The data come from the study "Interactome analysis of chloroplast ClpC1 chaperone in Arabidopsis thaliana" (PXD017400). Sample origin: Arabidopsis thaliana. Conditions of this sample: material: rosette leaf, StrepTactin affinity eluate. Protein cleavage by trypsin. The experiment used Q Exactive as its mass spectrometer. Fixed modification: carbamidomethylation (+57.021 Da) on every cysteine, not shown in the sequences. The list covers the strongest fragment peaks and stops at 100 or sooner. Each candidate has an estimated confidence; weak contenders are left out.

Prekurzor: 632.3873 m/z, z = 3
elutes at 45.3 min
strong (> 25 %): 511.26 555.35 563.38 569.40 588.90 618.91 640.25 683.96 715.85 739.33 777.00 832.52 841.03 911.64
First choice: DVQWLQTITKLPILVK
Estimated probability: 0.90
Alternative assignments: none in contention
Molecular formula: C90H151N21O23; Error: +5.7 ppm; Bond coverage: 6 of 15; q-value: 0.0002; Observed mass: 1894.140 Da
Interpreted peaks:
y5	569.40
y8	911.64
y10^2	563.38
y12^2	683.96
y13^2	777.00
y14^2	841.03
y11-17^2	618.91
y14-17^2	832.52